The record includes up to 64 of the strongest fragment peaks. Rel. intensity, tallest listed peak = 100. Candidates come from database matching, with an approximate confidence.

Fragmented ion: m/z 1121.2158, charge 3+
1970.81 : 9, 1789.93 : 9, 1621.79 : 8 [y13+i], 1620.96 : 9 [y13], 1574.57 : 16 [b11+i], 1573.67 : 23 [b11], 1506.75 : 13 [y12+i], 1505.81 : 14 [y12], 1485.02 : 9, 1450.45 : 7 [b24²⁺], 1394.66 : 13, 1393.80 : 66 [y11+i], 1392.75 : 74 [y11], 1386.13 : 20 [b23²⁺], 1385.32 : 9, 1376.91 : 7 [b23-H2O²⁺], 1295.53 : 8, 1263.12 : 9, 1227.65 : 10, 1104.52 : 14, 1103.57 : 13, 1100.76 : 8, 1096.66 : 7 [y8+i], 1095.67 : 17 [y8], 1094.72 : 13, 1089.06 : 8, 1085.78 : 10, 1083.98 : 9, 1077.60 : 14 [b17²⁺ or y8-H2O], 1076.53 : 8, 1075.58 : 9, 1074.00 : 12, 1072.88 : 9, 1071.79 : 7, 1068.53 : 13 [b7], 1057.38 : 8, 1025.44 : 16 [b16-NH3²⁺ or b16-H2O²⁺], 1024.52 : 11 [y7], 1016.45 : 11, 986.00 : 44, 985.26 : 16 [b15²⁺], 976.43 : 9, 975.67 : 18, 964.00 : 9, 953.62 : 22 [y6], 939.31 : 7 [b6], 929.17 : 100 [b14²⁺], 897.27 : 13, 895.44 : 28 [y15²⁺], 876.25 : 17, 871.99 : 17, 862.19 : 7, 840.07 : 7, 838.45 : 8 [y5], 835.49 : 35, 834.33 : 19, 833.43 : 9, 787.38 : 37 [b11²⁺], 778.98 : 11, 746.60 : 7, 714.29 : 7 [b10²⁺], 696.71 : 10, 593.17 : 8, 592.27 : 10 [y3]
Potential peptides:
1) [TMT6plex]-HC[Carbamidomethyl]IAEVENDEM[Oxidation]PADLPSLAADFVESK[TMT6plex] (confident, 99%)
PTMs: a TMT 6/10/11-plex tag on the N-terminus, carbamidomethylation on C2, oxidation on M11 and a TMT 6/10/11-plex tag on K26 | Calculated mass: 3360.6260 Da | Backbone bonds with an ion: 13 of 25 | Protein match: Albumin (ALB, P02768) | Protein positions: 312-337 | Protein's organism: Homo sapiens | Precursor neutral mass: 3360.626 Da | Specificity: one end was not made by the enzyme | Order not fixed by the main ion series: H1-V6, N8-E10, P12-A13, P16-L18, F22-V23, S25-K26

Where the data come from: The sample derives from Homo sapiens. Enzyme: trypsin. The measurements used Orbitrap Fusion Lumos as the mass spectrometer and CID for fragmentation. Low-resolution MS/MS; allow 0.5 m/z on fragment masses.